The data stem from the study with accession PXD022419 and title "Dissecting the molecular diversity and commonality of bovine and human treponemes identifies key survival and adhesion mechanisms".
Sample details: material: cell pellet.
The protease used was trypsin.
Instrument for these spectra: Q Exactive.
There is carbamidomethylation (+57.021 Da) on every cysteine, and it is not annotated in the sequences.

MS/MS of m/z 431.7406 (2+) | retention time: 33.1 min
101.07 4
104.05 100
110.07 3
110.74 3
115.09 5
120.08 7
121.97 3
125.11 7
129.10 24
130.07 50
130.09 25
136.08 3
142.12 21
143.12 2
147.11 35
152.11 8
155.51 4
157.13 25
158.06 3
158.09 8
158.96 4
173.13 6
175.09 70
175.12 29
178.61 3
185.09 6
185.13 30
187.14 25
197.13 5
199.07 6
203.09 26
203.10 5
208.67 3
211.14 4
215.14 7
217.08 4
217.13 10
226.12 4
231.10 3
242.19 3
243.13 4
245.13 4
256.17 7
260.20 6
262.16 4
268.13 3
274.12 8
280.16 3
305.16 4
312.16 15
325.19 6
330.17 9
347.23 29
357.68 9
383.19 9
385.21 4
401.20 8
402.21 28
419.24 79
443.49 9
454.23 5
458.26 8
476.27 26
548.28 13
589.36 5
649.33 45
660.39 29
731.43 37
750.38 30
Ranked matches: {"MAAIESIK": "confident, 99%"}
Modified residues: none
Chemical formula: C37H67N9O12S
Backbone bonds with an ion: 7 of 7
Protein: Aminopeptidase (HMPREF9195_01601, A0AA87NSB9)
Protein positions: 301-308
Residues whose order the peaks leave open: none
Annotation:
m/z 104.05: imm. M
m/z 129.10: y1-H2O
m/z 130.09: y1-NH3
m/z 147.11: y1
m/z 175.09: a2
m/z 203.09: b2
m/z 242.19: y2-H2O
m/z 256.17: internal-AAI
m/z 260.20: y2
m/z 274.12: b3
m/z 312.16: internal-IES-H2O
m/z 330.17: internal-IES
m/z 347.23: y3
m/z 385.21: internal-AAIE
m/z 401.20: internal-AIES
m/z 458.26: y4-H2O
m/z 476.27: y4
m/z 589.36: y5
m/z 660.39: y6
m/z 731.43: y7